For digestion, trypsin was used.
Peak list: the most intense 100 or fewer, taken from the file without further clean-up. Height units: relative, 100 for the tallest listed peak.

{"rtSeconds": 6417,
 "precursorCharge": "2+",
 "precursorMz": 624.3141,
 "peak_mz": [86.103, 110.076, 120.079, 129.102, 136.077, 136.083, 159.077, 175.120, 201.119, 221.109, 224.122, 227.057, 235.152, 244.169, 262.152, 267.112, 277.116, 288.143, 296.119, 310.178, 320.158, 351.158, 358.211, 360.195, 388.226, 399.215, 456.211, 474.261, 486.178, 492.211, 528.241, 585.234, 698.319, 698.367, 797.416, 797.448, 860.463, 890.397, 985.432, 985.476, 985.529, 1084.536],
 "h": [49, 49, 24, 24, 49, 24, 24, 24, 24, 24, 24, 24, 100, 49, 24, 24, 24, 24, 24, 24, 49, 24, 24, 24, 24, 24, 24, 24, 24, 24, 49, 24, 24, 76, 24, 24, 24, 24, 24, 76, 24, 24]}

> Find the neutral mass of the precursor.
Mass (neutral) 1246.614 Da, computed as (m/z − 1.00728) × 2.

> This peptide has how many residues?
Residues: 11.

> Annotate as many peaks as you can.
175.120  y1
262.152  y2
399.215  y3
528.241  y4
698.367  y6
797.416  y7
985.476  y9
1084.536  y10
320.158  b3
456.211  y8-NH3++
235.152  a2
136.077  immonium Y

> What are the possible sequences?
* YVGMVIGEHSR	0.99

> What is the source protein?
Large ribosomal subunit assembly factor BipA (bipA, O25225, Helicobacter pylori), residues 516 to 526.

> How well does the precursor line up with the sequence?
The theoretical m/z is 624.3137, which gives an error of +0.6 ppm.

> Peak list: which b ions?
b3.

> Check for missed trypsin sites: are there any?
No site was missed.